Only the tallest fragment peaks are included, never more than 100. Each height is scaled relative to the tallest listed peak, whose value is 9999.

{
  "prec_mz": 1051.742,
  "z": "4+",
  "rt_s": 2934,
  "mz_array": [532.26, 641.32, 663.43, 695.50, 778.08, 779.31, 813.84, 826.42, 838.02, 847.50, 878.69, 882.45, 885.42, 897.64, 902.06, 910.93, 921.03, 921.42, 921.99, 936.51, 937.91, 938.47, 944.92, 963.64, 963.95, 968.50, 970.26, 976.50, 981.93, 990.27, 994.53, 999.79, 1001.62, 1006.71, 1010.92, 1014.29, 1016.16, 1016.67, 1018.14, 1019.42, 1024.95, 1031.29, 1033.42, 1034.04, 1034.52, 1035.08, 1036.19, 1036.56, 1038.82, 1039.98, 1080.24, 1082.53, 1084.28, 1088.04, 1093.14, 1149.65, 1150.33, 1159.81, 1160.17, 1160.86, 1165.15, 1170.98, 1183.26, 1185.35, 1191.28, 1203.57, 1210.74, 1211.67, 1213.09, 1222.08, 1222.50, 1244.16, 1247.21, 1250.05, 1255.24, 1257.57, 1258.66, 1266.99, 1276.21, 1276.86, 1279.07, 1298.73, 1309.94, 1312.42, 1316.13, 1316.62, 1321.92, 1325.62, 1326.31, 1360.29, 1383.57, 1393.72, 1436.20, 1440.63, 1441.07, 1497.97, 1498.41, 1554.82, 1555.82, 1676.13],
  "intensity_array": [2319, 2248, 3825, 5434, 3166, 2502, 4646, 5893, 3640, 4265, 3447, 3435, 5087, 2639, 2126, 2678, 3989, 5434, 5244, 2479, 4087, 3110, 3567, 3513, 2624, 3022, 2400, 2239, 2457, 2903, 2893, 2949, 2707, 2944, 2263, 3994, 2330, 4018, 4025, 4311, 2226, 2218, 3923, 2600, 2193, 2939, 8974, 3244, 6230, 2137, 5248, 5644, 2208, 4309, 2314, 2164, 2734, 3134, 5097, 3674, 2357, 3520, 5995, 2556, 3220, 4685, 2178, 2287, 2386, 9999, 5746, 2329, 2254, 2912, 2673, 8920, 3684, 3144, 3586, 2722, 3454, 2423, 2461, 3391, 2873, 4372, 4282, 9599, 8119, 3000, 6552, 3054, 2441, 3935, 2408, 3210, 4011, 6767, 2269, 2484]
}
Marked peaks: 532.26 y4; 695.50 y5; 778.08 b13²⁺; 897.64 y7; 968.50 y8; 1001.62 b18-H2O²⁺; 1010.92 b18²⁺; 1082.53 y9; 1088.04 y29³⁺; 1093.14 y19²⁺; 1149.65 y20²⁺; 1160.17 y31³⁺; 1210.74 y10; 1298.73 b11; 1321.92 y35³⁺; 1325.62 y11 or y24²⁺; 1440.63 y12; 1497.97 b27²⁺; 1554.82 b13
Interpretation: KLENLESEILEQQHAGSIDNDVSVDDDKNASDYC[Carbamidomethyl]QPK (confidence 0.99)
Modified residues: carbamidomethylation on C34 | Bonds covered: 14 of 36 | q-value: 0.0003 | Neutral mass: 4202.939 Da | Order taken from the database: K1-L2, E3-E6, S7-E8, I9-E11, H14-S17, D19-D25, S31-D32, C34-K37

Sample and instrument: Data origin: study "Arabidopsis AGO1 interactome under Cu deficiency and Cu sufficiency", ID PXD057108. Species: Arabidopsis thaliana. Sample conditions: strain: Col-0; material: seedlings; time: 12 days growth; extract: Strep-Tactin affinity purification of TST-AGO1 complexes. The proteins were cleaved with trypsin. Instrument: Orbitrap Fusion (fragmentation by CID). Fragments were measured at unit resolution, so match them within 0.5 m/z.